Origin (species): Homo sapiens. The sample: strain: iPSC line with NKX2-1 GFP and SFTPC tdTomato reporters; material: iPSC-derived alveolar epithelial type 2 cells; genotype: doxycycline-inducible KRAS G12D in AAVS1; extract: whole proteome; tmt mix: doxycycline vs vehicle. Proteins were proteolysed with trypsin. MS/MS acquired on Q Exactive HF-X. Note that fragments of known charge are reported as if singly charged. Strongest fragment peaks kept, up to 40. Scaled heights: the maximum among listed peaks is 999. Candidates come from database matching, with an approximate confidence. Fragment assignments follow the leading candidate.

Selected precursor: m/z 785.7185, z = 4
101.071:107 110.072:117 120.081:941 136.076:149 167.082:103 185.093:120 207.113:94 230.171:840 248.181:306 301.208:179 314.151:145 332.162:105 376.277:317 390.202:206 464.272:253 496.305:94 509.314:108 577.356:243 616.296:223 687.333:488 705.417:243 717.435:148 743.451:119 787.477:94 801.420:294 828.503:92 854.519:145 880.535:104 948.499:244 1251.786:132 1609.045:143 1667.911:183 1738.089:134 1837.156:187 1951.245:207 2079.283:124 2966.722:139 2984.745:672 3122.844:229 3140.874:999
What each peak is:
mz,ion
120.08,Imm-F
230.17,cleaved tag
376.28,y1
464.27,b2
948.50,b6
577.36,b3
705.42,b4
1837.16,y10
301.21,b1
136.08,Imm-Y
1609.05,y8
1738.09,y9
1251.79,y7
2079.28,y12
101.07,Imm-Q
Interpretation: [TMT6plex]-AYIQENLELVEK[TMT6plex]GFSNLK[TMT6plex]K[TMT6plex] (99%)
Modifications: a TMT 6/10/11-plex tag on the N-terminus, a TMT 6/10/11-plex tag on K12, a TMT 6/10/11-plex tag on K18 and a TMT 6/10/11-plex tag on K19; Formula: C133[13C]16H243N29[15N]4O39; Monoisotopic mass: 3138.8464 Da; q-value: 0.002; Residues the ladder does not order: E5-N6, E8-L9, G13-K18